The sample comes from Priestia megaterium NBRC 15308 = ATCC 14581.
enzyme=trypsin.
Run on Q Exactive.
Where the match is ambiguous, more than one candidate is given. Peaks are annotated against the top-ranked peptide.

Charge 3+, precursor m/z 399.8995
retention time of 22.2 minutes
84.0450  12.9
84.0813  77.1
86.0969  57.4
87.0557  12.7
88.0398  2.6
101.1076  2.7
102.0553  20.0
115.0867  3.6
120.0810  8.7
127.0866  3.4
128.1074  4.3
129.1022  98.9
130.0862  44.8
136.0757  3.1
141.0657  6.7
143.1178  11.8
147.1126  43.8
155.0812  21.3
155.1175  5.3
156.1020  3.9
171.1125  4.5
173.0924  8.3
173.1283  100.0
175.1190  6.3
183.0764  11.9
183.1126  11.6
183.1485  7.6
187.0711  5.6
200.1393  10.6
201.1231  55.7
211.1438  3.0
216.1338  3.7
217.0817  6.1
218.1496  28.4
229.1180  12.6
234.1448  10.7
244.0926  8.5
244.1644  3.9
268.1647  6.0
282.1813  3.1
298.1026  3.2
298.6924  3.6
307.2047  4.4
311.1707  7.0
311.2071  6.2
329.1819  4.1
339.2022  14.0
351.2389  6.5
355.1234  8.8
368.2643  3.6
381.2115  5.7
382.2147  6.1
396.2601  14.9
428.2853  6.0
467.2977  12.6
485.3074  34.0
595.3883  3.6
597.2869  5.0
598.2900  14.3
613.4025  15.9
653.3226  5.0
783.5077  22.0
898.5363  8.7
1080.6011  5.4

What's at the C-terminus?
That is lysine (K).

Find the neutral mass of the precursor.
Result 1196.677 Da; calc: (m/z − 1.00728) × 3.

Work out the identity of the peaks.
147.1126 y1; 218.1496 y2; 428.2853 y4; 485.3074 y5; 613.4025 y6; 307.2047 y6 2+; 783.5077 y8; 898.5363 y9; 229.1180 b2; 129.1022 y1-H2O; 130.0862 y1-NH3; 200.1393 y2-H2O; 298.6924 y6-NH3 2+; 1080.6011 y11-H2O; 201.1231 a2; 244.0926 internal ADG; 268.1647 internal GPI; 282.1813 internal PIA; 339.2022 internal GPIA; 396.2601 internal LKGP; 84.0450 Imm-E-H2O; 84.0813 Imm-K-NH3; 86.0969 Imm-L/I; 88.0398 Imm-D; 101.1076 Imm-K; 102.0553 Imm-E

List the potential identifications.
{"VEADGLKGPIAK": 0.99}

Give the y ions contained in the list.
y1, y2, y4, y5, y6, y8 and y9.